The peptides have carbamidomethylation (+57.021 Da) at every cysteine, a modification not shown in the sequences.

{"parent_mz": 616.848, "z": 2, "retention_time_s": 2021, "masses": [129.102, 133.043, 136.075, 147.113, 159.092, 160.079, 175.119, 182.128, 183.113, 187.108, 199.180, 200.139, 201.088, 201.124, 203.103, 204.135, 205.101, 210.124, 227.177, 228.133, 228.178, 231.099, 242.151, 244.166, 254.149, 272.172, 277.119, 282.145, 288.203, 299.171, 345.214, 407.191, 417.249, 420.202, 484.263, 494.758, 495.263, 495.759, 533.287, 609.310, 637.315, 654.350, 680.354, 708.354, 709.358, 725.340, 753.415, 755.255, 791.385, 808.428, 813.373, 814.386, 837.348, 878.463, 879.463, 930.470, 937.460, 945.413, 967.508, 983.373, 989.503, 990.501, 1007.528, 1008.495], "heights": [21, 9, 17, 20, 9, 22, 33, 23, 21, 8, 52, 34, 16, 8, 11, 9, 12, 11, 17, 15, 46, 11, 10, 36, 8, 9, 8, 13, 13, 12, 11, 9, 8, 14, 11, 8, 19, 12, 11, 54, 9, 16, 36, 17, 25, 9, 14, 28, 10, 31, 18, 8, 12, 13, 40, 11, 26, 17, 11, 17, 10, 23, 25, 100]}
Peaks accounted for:
m/z 129.10: y1-18
m/z 136.08: immonium Y
m/z 147.11: y1
m/z 199.18: a2
m/z 227.18: b2
m/z 244.17: y2
m/z 345.21: y3
m/z 494.76: y9-18(2+)
m/z 637.32: y5
m/z 708.35: y6
m/z 878.46: y8
m/z 989.50: y9-17
Peptide: LLQGIAEYTPK (99%)
Formula: C57H93N13O17
Monoisotopic mass: 1231.6812 Da
Explained intensity: 19%
Bonds covered: 7 of 10
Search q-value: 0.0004
Protein: Transcobalamin-2 (TCN2, A0A9L0TR27)
Location: 617-627
Species: Equus caballus
Residues whose order the peaks leave open: G4-I5, E7-Y8

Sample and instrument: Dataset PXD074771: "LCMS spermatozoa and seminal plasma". Organism of origin: Equus caballus. Paired proteomic comparison of seminal plasma and spermatozoa fractions obtained from the same ejaculates of adult stallions. The aim is to compare abundance-based functional specialization between the two semen compartments. Ejaculates separated into seminal plasma and sperm pellet; proteins digested and analysed by Vanquish nanoLC with Orbitrap Exploris 240 in DDA mode; Sequest HT search against horse UniProt proteome, 1% FDR. Sample details: material: spermatozoa (semen pellet). The enzyme used for digestion was trypsin. The experiment used HCD for fragmentation.